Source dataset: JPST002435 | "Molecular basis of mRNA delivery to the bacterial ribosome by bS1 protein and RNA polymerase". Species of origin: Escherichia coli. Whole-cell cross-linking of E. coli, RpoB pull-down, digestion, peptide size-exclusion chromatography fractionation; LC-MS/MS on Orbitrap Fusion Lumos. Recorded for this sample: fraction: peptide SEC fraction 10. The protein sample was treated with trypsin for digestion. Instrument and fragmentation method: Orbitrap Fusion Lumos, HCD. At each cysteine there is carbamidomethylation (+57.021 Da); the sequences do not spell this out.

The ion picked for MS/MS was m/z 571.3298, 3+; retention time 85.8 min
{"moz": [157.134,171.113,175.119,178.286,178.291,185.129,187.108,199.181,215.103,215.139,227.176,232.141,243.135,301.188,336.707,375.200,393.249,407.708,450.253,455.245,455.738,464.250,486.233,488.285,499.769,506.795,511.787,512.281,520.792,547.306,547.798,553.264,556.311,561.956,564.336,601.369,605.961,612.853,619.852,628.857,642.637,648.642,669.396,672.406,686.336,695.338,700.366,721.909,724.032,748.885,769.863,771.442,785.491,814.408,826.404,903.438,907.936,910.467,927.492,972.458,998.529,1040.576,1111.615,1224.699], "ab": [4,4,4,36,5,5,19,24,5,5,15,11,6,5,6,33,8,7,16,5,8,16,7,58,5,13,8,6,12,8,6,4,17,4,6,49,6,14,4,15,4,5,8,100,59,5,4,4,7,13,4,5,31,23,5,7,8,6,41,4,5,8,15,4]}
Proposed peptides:
1. LKGNTGENLLALLE[Methyl]GR, probability 90%
PTMs: methylation on E14; Theoretical neutral mass: 1710.9628 Da; Mass error: +2.8 ppm; Matched intensity: 66%; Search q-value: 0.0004; Protein: Small ribosomal subunit protein uS4 (rpsD, P0A7W0); Residues: 82-97; Neutral mass: 1710.968 Da
Annotated peaks:
672.406,y6
488.285,y4
601.369,y5
927.492,b9
375.200,y3
785.491,y7
199.181,LL-CO internal
814.408,b8
556.311,b11²⁺
464.250,b9²⁺
227.176,LL internal
1111.615,b11
612.853,b12²⁺
520.792,b10²⁺
232.141,y2
547.306,b11-H2O²⁺
393.249,y7²⁺
455.738,b9-NH3²⁺
669.396,b13²⁺
1040.576,b10
511.787,b10-H2O²⁺
407.708,b8²⁺
336.707,y6²⁺
910.467,b9-NH3
512.281,b10-NH3²⁺
547.798,b11-NH3²⁺
301.188,y5²⁺
455.245,b9-H2O²⁺
185.129,LA internal
157.134,LA-CO internal
1224.699,b12
175.119,y1
700.366,b7